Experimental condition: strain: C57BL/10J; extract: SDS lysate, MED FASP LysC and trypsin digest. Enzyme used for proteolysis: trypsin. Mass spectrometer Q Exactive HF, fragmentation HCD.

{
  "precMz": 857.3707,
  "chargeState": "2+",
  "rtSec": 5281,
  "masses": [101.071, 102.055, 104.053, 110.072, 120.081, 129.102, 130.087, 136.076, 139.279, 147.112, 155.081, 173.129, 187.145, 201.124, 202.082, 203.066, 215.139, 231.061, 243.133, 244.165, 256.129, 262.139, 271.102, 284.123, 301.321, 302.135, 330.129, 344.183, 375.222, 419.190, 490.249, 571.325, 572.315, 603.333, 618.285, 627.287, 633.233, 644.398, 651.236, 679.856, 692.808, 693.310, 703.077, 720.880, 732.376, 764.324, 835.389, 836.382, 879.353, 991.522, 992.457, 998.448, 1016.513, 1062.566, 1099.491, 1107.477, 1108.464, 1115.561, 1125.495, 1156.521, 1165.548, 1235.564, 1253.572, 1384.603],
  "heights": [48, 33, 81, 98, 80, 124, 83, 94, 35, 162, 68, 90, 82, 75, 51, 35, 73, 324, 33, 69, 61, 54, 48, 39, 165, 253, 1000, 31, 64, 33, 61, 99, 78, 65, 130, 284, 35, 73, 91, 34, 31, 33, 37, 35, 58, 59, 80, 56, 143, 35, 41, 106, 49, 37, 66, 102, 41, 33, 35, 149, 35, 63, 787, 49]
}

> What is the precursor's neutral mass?
That works out to 1712.727 Da: (m/z − 1.00728) × 2.

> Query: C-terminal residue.
The residue is lysine (K).

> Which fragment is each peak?
147.112: y1, 262.139: y2, 375.222: y3, 490.249: y4, 603.333: y5, 732.376: y6, 835.389: y7, 998.448: y8, 1099.491: y9, 1156.521: y10, 1253.572: y11, 627.287: y11++, 1384.603: y12, 692.808: y12++, 231.061: b2, 330.129: b3, 879.353: b8, 129.102: y1-H2O, 130.087: y1-NH3, 1235.564: y11-H2O, 618.285: y11-H2O++, 203.066: a2, 302.135: a3, 155.081: internal PG, 215.139: internal EI-CO, 243.133: internal EI, 256.129: internal PGT, 419.190: internal PGTY, 102.055: imm E, 104.053: imm M, 136.076: imm Y, 693.310: y12++ M+1

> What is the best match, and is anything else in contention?
* DDVMPGTYCEIDLDK [0.99]